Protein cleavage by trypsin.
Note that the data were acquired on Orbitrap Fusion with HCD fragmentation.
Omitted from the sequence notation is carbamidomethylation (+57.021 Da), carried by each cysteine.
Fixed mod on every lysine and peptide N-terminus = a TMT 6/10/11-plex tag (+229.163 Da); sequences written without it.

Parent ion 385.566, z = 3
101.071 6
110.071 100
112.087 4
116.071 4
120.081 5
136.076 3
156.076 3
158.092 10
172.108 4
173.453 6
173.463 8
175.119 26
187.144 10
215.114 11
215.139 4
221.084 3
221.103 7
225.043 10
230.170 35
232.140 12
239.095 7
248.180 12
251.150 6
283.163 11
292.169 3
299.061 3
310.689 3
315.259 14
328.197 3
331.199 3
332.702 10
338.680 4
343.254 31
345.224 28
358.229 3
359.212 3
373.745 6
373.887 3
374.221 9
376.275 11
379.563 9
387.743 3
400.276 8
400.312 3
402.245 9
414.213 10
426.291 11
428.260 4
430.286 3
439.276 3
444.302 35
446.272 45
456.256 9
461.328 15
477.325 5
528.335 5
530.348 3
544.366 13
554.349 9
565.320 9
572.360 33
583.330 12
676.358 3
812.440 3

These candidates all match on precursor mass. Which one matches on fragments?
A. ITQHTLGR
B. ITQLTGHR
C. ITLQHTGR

The peptide is ITQHTLGR (A).

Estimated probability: 99%
Assignments: 101.071 (immonium Q), 110.071 (immonium H), 112.087 (immonium R-NH3), 158.092 (y1-NH3), 175.119 (y1), 187.144 (internal TL-CO), 215.114 (y2-NH3), 215.139 (internal TL), 230.170 (cleaved tag), 232.140 (y2), 283.163 (y5-H2O^2), 292.169 (y5^2), 315.259 (a1), 328.197 (y3-NH3), 343.254 (b1), 345.224 (y3), 379.563 (parent-H2O^3), 426.291 (b2-H2O), 428.260 (y4-H2O), 444.302 (b2), 446.272 (y4), 544.366 (a3), 554.349 (b3-H2O), 565.320 (y5-H2O), 572.360 (b3), 583.330 (y5), 812.440 (y7)